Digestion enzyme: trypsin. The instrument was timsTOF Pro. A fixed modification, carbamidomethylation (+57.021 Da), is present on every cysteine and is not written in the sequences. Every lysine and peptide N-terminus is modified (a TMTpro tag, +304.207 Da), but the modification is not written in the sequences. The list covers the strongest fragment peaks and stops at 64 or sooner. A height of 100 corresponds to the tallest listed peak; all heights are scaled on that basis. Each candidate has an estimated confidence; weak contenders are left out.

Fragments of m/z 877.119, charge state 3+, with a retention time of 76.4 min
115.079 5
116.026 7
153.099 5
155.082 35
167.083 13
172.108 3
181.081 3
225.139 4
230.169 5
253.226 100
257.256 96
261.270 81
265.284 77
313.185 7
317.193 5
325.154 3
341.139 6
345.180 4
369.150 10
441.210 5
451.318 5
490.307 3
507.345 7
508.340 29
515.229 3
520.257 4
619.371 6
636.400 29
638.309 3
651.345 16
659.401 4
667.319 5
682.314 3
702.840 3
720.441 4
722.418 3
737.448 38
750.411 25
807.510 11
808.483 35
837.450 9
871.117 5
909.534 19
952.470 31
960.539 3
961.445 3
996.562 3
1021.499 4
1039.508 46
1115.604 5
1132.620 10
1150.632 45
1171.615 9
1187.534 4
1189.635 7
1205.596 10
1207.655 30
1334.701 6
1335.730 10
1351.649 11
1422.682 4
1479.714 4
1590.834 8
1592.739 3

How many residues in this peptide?
Number of residues: 22.

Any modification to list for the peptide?
No.

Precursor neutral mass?
2628.335 Da, obtained as 3 × (m/z − 1.00728).

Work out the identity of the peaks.
y1	451.318
y2	508.340
y3	636.400
y4	737.448
y5	808.483
y6	909.534
y7	996.562
y9	1150.632
y10	1207.655
y12	1335.730
y15	1590.834
b3	651.345
b4	750.411
b5	837.450
b6	952.470
b7	1039.508
b11	1351.649
b12	1422.682
b13	1479.714
y3-NH3	619.371
y9-H2O	1132.620
y10-H2O	1189.635
b7-H2O	1021.499
a4	722.418
parent-H2O+++	871.117
int. GP	155.082
int. PSAGAG	441.210

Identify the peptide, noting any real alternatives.
VSCVSDSPSAGAGPGSTATQGK
Match probability: 99%

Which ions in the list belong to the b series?
b3, b4, b5, b6, b7, b11, b12 and b13.

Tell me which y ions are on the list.
y1, y2, y3, y4, y5, y6, y7, y9, y10, y12 and y15.

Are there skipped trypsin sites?
There are none.